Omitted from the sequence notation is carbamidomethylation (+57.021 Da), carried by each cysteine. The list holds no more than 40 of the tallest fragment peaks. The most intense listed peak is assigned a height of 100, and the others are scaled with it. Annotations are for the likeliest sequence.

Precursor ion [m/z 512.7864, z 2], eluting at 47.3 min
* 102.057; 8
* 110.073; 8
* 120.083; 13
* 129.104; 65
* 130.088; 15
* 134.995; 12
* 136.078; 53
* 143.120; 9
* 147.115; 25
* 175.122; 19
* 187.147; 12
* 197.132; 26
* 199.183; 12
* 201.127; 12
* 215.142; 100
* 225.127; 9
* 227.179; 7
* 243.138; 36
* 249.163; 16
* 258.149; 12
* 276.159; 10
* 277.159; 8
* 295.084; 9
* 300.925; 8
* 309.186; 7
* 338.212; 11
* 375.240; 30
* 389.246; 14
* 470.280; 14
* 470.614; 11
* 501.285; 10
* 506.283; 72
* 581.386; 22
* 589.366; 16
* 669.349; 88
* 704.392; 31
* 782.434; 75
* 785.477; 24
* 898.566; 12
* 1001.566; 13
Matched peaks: 175.122 is y1, 375.240 is y3, 506.283 is y4, 669.349 is y5, 782.434 is y6, 243.138 is b2, 225.127 is b2-18, 338.212 is b3-18, 102.057 is a1, 215.142 is a2, 199.183 is IL-28 internal, 201.127 is TV internal, 227.179 is IL internal, 249.163 is LY-28 internal, 277.159 is LY internal, 136.078 is immonium Y
Peptide: EILYMTVR, probability 99%
PTMs: none | Calculated monoisotopic mass: 1023.5423 Da | Precursor mass error: +15.5 ppm | Bonds covered: 5 of 7 | Species: Brochothrix thermosphacta | Order not fixed by the main ion series: E1-I2, T6-V7
Probable second peptide in the scan: M(+15.99)M(+15.99)IKPSIDSLLEK (3+, m/z 512.95): 147.115 is y1, 276.159 is y2, 295.084 is b2, 389.246 is y3, 589.366 is y5, 704.392 is y6, 1001.566 is y9

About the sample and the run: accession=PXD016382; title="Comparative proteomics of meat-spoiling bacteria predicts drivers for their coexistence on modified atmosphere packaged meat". The sample: material: bacterial cells; medium: meat simulation medium; time: exponential growth phase. enzyme=trypsin. Setup: Q Exactive HF-X, HCD.